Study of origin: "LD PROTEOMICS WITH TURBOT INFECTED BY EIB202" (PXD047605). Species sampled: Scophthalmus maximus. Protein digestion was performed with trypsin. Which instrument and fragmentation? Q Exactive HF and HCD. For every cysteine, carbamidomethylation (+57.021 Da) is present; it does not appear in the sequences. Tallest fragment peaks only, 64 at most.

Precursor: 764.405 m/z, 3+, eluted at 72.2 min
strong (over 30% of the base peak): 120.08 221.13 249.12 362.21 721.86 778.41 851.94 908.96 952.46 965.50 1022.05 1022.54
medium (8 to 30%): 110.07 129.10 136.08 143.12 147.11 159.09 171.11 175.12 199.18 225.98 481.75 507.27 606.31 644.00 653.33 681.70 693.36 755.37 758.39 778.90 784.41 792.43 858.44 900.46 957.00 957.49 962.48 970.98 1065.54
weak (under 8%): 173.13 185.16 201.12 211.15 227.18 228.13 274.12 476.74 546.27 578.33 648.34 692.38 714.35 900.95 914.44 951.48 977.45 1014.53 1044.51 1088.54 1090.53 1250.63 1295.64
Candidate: TFLINFIHTLESRPDFNAR (0.99)
PTMs: none; Molecular formula: C105H159N29O29; Monoisotopic mass: 2290.1859 Da; Intensity explained: 60%; Measured neutral mass: 2290.193 Da; Order not fixed by the main ion series: T1-F2, T9-L10, S12-D15, F16-A18
Assignments:
| m/z | ion |
|---|---|
| 110.07 | Imm-H |
| 120.08 | Imm-F |
| 175.12 | y1 |
| 199.18 | LI-CO internal |
| 221.13 | a2 |
| 227.18 | LI internal |
| 228.13 | IN internal |
| 249.12 | b2 |
| 362.21 | b3 |
| 481.75 | y8^2 |
| 507.27 | y4 |
| 546.27 | y9^2 |
| 644.00 | y16^3 |
| 653.33 | y11^2 |
| 681.70 | y17^3 |
| 721.86 | y12^2 |
| 758.39 | prec-H2O^3 |
| 778.41 | y13^2 |
| 851.94 | y14^2 |
| 908.96 | y15^2 |
| 957.00 | y16-NH3^2 |
| 962.48 | y8 |
| 965.50 | y16^2 |
| 1014.53 | b17-H2O^2 |
| 1022.05 | y17^2 |
Another precursor seems to contribute: VAIFQNGQWGQICVNNFGLK/3 at m/z 765.06, with y1 147.11, b2 171.11, y5 578.33, y6 692.38, b8 858.44, y8 951.48